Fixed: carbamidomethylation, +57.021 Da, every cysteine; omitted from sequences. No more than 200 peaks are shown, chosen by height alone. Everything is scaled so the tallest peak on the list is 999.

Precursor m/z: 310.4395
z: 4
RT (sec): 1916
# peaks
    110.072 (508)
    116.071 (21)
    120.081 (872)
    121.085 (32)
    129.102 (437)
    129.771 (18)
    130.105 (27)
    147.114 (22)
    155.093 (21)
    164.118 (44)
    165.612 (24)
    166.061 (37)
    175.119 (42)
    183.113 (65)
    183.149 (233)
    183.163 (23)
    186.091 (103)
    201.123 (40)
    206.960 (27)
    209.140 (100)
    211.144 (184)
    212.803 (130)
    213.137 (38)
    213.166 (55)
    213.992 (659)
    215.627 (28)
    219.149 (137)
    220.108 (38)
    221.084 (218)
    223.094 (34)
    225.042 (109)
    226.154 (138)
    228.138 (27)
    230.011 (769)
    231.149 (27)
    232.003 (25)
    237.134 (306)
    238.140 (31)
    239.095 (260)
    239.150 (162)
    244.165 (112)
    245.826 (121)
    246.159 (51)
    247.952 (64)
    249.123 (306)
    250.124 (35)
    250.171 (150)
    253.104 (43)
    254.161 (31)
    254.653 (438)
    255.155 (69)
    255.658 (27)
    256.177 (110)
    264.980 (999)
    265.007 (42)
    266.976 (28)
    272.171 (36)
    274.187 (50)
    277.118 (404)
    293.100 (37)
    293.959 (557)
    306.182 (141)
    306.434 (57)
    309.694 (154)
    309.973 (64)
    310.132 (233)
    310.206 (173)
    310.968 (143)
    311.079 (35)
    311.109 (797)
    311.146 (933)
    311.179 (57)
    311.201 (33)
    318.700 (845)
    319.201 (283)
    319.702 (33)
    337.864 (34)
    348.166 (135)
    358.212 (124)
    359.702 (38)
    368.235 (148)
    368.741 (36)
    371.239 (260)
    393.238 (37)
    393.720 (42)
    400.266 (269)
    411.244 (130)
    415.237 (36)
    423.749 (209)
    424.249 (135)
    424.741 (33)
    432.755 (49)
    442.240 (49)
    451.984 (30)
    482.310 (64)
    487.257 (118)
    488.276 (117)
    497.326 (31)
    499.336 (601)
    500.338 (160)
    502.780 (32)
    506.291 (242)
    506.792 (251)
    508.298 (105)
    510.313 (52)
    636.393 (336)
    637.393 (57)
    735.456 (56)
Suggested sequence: KVFEVHVRPK [almost certain]
PTMs: none | Calculated monoisotopic mass: 1237.7295 Da | Precursor mass error: -0.5 ppm | Share of listed intensity explained: 40% | Order taken from the database: K1-V2
Interpreted peaks: imm F at 120.081 | y5^2+ at 318.700 | y4 at 499.336 | imm H at 110.072 | y1-18 at 129.102 | y5 at 636.393 | y5^2+ 13C at 319.201 | y3 at 400.266 | y8^2+ 13C at 506.792 | y8^2+ at 506.291 | y7-18^2+ at 423.749 | b2-17 at 211.144 | y4 13C at 500.338 | y4^2+ at 250.171 | y6^2+ at 368.235 | prec-17^4+ at 306.182 | y2-18 at 226.154 | y7-18^2+ 13C at 424.249 | y5^3+ at 212.803 | b3-17 at 358.212 | y6^3+ at 245.826 | b4-17 at 487.257 | y2 at 244.165 | y4-17 at 482.310 | prec-17^4+ 13C at 306.434 | y5 13C at 637.393 | y6 at 735.456 | y6^3+ 13C at 246.159 | y7^2+ at 432.755 | y5^3+ 13C at 213.137 | int HVR at 393.238 | y6^2+ 13C at 368.741 | y8^3+ at 337.864 | y5^2+ 13C2 at 319.702 | imm F 13C at 121.085 | y1-18 13C at 130.105 | y1 at 147.114

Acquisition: Sample source (organism): Homo sapiens. Fragmentation was done with HCD.